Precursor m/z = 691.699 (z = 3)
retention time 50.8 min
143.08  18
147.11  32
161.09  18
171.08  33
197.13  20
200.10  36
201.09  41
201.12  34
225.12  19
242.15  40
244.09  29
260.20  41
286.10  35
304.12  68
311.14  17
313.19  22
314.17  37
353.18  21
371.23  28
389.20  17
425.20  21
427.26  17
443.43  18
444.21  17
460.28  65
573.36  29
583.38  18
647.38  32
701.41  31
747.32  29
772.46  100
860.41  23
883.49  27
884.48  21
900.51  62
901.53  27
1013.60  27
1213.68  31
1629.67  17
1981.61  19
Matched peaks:
mz,ion
772.46,y7
304.12,b3
460.28,y4
900.51,y8
260.20,y2
201.09,int. AE
242.15,int. QI
314.17,int. IAE
200.10,int. QA
286.10,b3-H2O
201.12,int. LS
171.08,b2-H2O
147.11,y1
1213.68,y11
701.41,y6
747.32,b7
244.09,int. DQ
573.36,y5
371.23,y3-H2O
883.49,y8-NH3
1013.60,y9
860.41,b8
313.19,int. QIA
161.09,a2
427.26,int. IAEL
444.21,int. LSDQ
Best hit: STDLSDQIAELQAQIAELK [99%]
PTMs: none
Chemical formula: C88H149N23O34
Monoisotopic mass: 2072.0637 Da
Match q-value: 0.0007
Taxon: Homo sapiens
Precursor neutral mass: 2072.075 Da
Residues whose order the peaks leave open: S1-D3, L4-Q7, A9-E10, A16-E17

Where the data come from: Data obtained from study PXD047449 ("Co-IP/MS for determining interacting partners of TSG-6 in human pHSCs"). Biological source: Homo sapiens. Experimental condition: material: primary hepatic stellate cells; treatment: vehicle (PBS); time: 1 h; extract: anti-His tag co-immunoprecipitation. The proteins underwent trypsin digestion. Spectra from Orbitrap Fusion, fragmentation method HCD.